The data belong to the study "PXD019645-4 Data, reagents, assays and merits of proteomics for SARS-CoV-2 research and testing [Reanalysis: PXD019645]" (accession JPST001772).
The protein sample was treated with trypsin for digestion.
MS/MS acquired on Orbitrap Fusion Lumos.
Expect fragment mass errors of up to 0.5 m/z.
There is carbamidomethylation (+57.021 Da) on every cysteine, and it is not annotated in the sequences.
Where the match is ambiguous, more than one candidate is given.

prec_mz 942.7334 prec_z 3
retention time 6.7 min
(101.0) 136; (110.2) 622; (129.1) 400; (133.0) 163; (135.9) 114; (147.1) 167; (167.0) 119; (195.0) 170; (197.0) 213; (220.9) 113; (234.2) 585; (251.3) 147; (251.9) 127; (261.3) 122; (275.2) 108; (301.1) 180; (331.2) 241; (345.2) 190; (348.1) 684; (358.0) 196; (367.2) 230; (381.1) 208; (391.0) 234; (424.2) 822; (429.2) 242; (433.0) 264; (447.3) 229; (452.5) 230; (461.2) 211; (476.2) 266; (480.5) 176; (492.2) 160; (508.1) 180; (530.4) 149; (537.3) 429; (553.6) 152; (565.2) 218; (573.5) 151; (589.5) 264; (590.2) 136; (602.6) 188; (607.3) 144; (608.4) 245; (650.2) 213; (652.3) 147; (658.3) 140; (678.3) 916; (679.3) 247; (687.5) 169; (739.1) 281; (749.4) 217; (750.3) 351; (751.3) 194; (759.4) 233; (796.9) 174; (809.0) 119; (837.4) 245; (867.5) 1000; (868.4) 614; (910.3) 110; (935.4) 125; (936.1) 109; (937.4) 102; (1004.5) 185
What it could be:
1. GAEGHLLACSQCSQCYHPYCVNSK: 99%
Theoretical neutral mass: 2825.1778 Da
Share of listed intensity explained: 49%
Bonds covered: 12 of 23
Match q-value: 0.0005
Neutral mass: 2825.178 Da
Ions assigned:
867.5 → y7
678.3 → b7
424.2 → a5
348.1 → y3
110.2 → imm H
868.4 → y7 iso1
234.2 → y2
129.1 → b2
750.3 → b14++
679.3 → b7 iso1
429.2 → y4-H2O
447.3 → y4
565.2 → b6
749.4 → b8
1004.5 → y8
147.1 → y1
607.3 → y5
101.0 → a2
135.9 → imm Y